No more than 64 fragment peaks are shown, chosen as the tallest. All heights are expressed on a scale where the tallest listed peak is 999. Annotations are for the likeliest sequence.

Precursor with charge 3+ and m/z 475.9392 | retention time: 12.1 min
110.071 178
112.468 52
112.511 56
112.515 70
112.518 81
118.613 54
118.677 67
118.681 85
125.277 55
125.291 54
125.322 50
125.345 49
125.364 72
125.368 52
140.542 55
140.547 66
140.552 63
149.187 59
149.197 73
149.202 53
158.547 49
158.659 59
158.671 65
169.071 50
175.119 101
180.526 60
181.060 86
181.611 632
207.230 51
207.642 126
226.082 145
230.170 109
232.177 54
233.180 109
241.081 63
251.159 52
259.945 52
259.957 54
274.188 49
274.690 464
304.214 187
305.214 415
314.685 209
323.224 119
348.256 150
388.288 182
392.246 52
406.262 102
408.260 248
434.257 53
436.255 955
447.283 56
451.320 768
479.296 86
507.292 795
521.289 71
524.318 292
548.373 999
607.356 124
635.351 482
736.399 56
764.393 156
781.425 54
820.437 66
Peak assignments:
m/z 451.320: y1 +K[TMTpro]
m/z 548.373: y2 +P
m/z 274.690: y2++
m/z 436.255: b1 +[TMTpro]-M
m/z 507.292: b2 +A
m/z 635.351: b3 +Q
m/z 764.393: b4 +E
m/z 408.260: a1
m/z 479.296: a2
m/z 607.356: a3
m/z 736.399: a4
m/z 305.214: tag ion
What it could be:
1) [TMTpro]-MAQENPK[TMTpro]	95%
Modifications: a TMTpro tag on the N-terminus and a TMTpro tag on K7
Formula: C49[13C]14H106N12[15N]4O18S
Mass error: +1.0 ppm
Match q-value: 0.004
Stretches of unproven order: none

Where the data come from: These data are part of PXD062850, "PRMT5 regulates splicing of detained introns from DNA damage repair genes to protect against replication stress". The sample derives from Homo sapiens. Sample conditions: material: Merkel cell carcinoma cells. The protease used was trypsin. Instrument = Orbitrap Eclipse; fragmentation = HCD.